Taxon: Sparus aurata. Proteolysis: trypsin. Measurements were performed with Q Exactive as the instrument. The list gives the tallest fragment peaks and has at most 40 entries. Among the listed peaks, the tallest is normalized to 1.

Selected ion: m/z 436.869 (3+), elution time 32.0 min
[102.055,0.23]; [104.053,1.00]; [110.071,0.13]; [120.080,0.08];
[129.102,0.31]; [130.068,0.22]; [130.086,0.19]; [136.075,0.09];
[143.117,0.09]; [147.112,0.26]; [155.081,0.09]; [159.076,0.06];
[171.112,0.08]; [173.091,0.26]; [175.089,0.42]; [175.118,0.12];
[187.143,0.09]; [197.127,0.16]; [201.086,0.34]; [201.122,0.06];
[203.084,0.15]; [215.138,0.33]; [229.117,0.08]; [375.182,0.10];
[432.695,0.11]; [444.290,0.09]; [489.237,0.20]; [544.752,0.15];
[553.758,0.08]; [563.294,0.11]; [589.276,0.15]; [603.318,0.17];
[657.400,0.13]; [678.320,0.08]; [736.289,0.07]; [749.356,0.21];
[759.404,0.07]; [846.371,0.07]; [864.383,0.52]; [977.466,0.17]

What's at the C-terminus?
Lysine (K)

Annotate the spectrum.
y_1 147.112, y_4 563.294, y_5 678.320, y_6 749.356, y_6++ 375.182, y_7 864.383, y_7++ 432.695, y_8 977.466, y_8++ 489.237, y_9++ 553.758, y_10++ 589.276, b_2 203.084, y_1-H2O 129.102, y_1-NH3 130.086, y_2-NH3++ 130.068, y_7-H2O 846.371, y_9-H2O++ 544.752, a_2 175.089, internal-AE-CO 173.091, internal-AE 201.086, internal-ID-CO 201.122, internal-ID 229.117, imm. E 102.055, imm. M 104.053

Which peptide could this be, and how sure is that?
* MAEIDADRMEK	0.99

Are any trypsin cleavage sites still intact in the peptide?
The peptide has 1, after R8.

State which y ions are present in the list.
y1, y4, y5, y6, y7, y8, y9 and y10.

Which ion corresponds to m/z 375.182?
The peak at m/z 375.182 belongs to y_6++, i.e. the last 6 residues (ADRMEK), charge 2+.

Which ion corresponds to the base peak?
Ion: imm. M. m/z: 104.053. Corresponds to the immonium ion of methionine.